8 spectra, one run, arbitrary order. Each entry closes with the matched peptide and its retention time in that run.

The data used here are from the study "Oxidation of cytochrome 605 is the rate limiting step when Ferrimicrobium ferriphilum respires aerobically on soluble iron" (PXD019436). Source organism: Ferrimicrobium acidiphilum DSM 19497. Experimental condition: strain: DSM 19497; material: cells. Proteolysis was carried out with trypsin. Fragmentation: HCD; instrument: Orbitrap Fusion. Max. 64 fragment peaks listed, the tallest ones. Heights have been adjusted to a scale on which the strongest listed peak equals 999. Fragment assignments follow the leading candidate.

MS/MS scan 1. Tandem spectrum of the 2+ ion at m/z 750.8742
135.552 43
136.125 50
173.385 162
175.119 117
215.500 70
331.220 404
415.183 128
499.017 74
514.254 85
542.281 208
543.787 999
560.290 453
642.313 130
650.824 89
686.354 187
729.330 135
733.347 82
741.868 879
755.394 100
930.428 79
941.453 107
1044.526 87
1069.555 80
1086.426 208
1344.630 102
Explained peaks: [(175.119, "y1"), (331.220, "y2"), (560.290, "y5"), (543.787, "y10 2+"), (686.354, "y13 2+"), (415.183, "b4"), (514.254, "b5"), (642.313, "b6"), (755.394, "b7"), (941.453, "b9"), (542.281, "y5-H2O"), (729.330, "y7-NH3"), (741.868, "precursor-H2O 2+")]
Candidate: EAVDVQIADGGDRR - 99%
Recorded at 25.9 min

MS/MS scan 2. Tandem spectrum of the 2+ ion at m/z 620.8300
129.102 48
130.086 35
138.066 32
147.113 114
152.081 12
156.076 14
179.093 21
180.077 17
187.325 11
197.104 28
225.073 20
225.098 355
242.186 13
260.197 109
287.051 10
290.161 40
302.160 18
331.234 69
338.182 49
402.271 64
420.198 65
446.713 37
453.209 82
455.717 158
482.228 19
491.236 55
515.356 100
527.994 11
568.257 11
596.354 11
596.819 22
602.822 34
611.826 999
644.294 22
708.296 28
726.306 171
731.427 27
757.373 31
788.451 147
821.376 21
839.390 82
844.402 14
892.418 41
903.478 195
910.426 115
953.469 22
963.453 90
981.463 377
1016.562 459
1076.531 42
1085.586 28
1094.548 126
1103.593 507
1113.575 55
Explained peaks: [(147.113, "y1"), (260.197, "y2"), (331.234, "y3"), (402.271, "y4"), (515.356, "y5"), (731.427, "y7"), (788.451, "y8"), (903.478, "y9"), (1016.562, "y10"), (1103.593, "y11"), (225.098, "b2"), (338.182, "b3"), (453.209, "b4"), (726.306, "b7"), (839.390, "b8"), (420.198, "b8 2+"), (910.426, "b9"), (455.717, "b9 2+"), (981.463, "b10"), (491.236, "b10 2+"), (1094.548, "b11"), (129.102, "y1-H2O"), (130.086, "y1-NH3"), (242.186, "y2-H2O"), (1085.586, "y11-H2O"), (708.296, "b7-H2O"), (821.376, "b8-H2O"), (892.418, "b9-H2O"), (446.713, "b9-H2O 2+"), (963.453, "b10-H2O"), (482.228, "b10-H2O 2+"), (1076.531, "b11-H2O"), (197.104, "a2"), (953.469, "a10"), (611.826, "precursor-H2O 2+")]
Candidate: HSLDGTDIAAIK - 99%
Recorded at 24.7 min

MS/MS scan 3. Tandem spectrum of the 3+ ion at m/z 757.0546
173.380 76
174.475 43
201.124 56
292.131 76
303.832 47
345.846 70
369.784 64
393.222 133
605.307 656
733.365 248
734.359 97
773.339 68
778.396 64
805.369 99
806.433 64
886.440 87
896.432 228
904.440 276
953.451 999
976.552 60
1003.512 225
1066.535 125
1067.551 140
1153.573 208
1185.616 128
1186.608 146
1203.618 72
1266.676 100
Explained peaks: [(393.222, "y3"), (605.307, "y5"), (733.365, "y6"), (896.432, "y7"), (953.451, "y8"), (1066.535, "y9"), (1153.573, "y10"), (201.124, "b2"), (805.369, "b8"), (904.440, "b9"), (1003.512, "b10"), (1203.618, "b12"), (886.440, "b9-H2O"), (1185.616, "b12-H2O"), (292.131, "int. YQ")]
Candidate: LSGFGVDEVVLSLGYQPDAFR - 99%
Recorded at 49.2 min

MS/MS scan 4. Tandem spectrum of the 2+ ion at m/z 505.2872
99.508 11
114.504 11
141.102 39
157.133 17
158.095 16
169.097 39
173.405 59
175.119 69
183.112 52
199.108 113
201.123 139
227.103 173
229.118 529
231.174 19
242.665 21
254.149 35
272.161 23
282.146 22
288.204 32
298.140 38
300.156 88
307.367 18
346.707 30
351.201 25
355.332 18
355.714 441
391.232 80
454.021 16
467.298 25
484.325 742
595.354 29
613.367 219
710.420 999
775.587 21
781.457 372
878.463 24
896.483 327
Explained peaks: [(175.119, "y1"), (288.204, "y2"), (484.325, "y4"), (242.665, "y4 2+"), (613.367, "y5"), (710.420, "y6"), (355.714, "y6 2+"), (781.457, "y7"), (391.232, "y7 2+"), (896.483, "y8"), (229.118, "b2"), (300.156, "b3"), (158.095, "y1-NH3"), (467.298, "y4-NH3"), (595.354, "y5-H2O"), (346.707, "y6-H2O 2+"), (282.146, "b3-H2O"), (201.123, "a2"), (272.161, "a3"), (141.102, "int. AP-CO"), (169.097, "int. AP"), (199.108, "int. PE-CO"), (227.103, "int. PE"), (298.140, "int. APE")]
Candidate: LDAPEPVLR - 99%
Recorded at 28.0 min

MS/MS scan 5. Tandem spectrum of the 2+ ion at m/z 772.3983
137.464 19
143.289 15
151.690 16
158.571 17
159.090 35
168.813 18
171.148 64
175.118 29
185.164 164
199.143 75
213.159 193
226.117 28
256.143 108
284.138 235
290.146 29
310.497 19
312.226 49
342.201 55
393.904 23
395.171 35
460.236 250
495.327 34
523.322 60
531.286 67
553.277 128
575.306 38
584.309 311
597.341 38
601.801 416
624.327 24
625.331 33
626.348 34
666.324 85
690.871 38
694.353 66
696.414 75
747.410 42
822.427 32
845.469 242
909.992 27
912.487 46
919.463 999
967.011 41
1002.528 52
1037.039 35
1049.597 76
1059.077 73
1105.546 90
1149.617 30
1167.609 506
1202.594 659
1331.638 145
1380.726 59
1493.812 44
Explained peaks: [(175.118, "y1"), (290.146, "y2"), (531.286, "y5"), (694.353, "y6"), (919.463, "y8"), (460.236, "y8 2+"), (1105.546, "y9"), (553.277, "y9 2+"), (1202.594, "y10"), (601.801, "y10 2+"), (1331.638, "y11"), (666.324, "y11 2+"), (213.159, "b2"), (342.201, "b3"), (625.331, "b5"), (185.164, "a2"), (597.341, "a5"), (226.117, "int. PQ"), (256.143, "int. PW-CO"), (284.138, "int. PW"), (159.090, "Imm-W")]
Candidate: VIEPWPQYAAVDR - 99%
Recorded at 33.9 min

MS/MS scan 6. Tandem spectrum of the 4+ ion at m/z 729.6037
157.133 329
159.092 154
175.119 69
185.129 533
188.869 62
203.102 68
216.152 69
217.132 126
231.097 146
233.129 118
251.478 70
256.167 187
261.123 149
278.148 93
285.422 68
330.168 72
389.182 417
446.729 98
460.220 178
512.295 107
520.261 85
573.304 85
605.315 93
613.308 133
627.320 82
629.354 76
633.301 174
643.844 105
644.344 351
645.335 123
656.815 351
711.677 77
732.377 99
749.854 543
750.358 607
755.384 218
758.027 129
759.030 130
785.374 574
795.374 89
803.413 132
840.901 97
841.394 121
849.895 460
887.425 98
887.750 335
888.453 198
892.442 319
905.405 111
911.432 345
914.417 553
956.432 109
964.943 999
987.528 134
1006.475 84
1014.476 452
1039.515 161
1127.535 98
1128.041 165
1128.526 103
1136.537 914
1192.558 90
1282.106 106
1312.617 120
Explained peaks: [(175.119, "y1"), (512.295, "y4"), (627.320, "y5"), (755.384, "y6"), (892.442, "y7"), (446.729, "y7 2+"), (1039.515, "y8"), (520.261, "y8 2+"), (1312.617, "y10"), (656.815, "y10 2+"), (749.854, "y11 2+"), (785.374, "y12 2+"), (849.895, "y13 2+"), (914.417, "y14 2+"), (964.943, "y15 2+"), (1014.476, "y16 2+"), (1136.537, "y18 2+"), (758.027, "y18 3+"), (1282.106, "y20 2+"), (887.425, "y21 3+"), (185.129, "b2"), (256.167, "b3"), (644.344, "b6"), (987.528, "b9"), (840.901, "y13-H2O 2+"), (905.405, "y14-H2O 2+"), (956.432, "y15-NH3 2+"), (1127.535, "y18-H2O 2+"), (157.133, "a2"), (203.102, "int. TE-CO"), (231.097, "int. TE"), (233.129, "int. PY-CO"), (261.123, "int. PY"), (330.168, "int. VTE"), (389.182, "int. PYQ"), (460.220, "int. APYQ"), (633.301, "int. PYQPF"), (732.377, "int. PYQPFV"), (159.092, "Imm-W"), (750.358, "y11 2+ isotope"), (1128.041, "y18-H2O 2+ isotope")]
Candidate: ALAPYQPFVTEEAWSWFHQDSIHR - 99%
Recorded at 45.0 min

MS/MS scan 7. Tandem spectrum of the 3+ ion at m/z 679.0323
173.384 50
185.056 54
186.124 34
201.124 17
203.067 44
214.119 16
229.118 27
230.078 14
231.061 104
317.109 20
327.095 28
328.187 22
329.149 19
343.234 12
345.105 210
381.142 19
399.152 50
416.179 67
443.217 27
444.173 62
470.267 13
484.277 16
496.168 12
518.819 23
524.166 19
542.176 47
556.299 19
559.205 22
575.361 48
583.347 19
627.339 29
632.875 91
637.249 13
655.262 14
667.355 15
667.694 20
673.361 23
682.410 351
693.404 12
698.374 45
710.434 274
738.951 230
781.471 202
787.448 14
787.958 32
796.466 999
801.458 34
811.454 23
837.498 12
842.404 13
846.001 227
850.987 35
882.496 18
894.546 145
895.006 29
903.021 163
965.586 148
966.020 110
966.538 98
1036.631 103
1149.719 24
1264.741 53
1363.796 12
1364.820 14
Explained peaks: [(343.234, "y3"), (710.434, "y6"), (781.471, "y7"), (965.586, "y9"), (1036.631, "y10"), (518.819, "y10 2+"), (1149.719, "y11"), (575.361, "y11 2+"), (1264.741, "y12"), (632.875, "y12 2+"), (682.410, "y13 2+"), (738.951, "y14 2+"), (796.466, "y15 2+"), (846.001, "y16 2+"), (903.021, "y17 2+"), (231.061, "b2"), (345.105, "b3"), (444.173, "b4"), (559.205, "b5"), (693.404, "y6-NH3"), (787.958, "y15-NH3 2+"), (327.095, "b3-H2O"), (542.176, "b5-NH3"), (655.262, "b6-NH3"), (203.067, "a2"), (317.109, "a3"), (416.179, "a4"), (673.361, "precursor-NH3 3+"), (186.124, "int. NV-CO"), (201.124, "int. DI-CO"), (214.119, "int. NV"), (229.118, "int. DI"), (230.078, "int. DN"), (328.187, "int. VDI"), (329.149, "int. DNV"), (443.217, "int. DIVD")]
Candidate: DDNVDIVDLAALAPNRPVK - 99%
Recorded at 37.1 min

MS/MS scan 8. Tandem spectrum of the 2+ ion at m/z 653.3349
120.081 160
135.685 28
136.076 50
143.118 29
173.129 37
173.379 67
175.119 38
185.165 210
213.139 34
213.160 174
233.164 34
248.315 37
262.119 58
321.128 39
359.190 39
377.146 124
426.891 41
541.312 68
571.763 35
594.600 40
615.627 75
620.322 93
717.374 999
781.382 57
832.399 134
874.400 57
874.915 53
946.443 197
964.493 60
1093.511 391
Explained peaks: [(175.119, "y1"), (620.322, "y6"), (717.374, "y7"), (359.190, "y7 2+"), (832.399, "y8"), (946.443, "y9"), (1093.511, "y10"), (213.160, "b2"), (185.165, "a2"), (262.119, "int. FN"), (377.146, "int. FND"), (120.081, "Imm-F")]
Candidate: VLFNDPGTGVMR - 99%
Recorded at 30.6 min